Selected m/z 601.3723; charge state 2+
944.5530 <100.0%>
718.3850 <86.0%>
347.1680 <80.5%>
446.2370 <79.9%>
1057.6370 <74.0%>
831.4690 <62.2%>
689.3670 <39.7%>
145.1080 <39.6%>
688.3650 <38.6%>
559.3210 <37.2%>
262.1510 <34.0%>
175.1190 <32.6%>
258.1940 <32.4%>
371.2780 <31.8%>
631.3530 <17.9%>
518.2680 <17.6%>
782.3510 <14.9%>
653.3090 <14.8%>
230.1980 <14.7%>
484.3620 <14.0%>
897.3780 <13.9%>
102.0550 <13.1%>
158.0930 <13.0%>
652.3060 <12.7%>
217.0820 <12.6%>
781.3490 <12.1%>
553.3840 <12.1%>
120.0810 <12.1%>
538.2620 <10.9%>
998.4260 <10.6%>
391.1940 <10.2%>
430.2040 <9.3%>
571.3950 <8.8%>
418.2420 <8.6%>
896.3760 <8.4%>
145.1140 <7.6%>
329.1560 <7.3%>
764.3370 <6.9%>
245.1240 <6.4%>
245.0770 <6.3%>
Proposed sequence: (+144.10)-ILISLATGNR
Match confidence: near certain
Matched intensity: 47% | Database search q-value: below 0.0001 | Residues the ladder does not order: A6-N9
Assigned peaks:
175.1190: y1+
518.2680: y5+
631.3530: y6+
718.3850: y7+
831.4690: y8+
944.5530: y9+
258.1940: b1+
371.2780: b2+
484.3620: b3+
571.3950: b4+
158.0930: y1-NH3+
329.1560: y3-NH3+
430.2040: y4-NH3+
553.3840: b4-H2O+
230.1980: a1+
145.1080: cleaved tag

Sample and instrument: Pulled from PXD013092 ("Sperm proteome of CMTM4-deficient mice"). The analysed material came from Mus musculus. Recorded for this sample: material: sperm; itraq mix: Cmtm4 knockout and wild type. Digestion was done with trypsin. Which instrument? Q Exactive.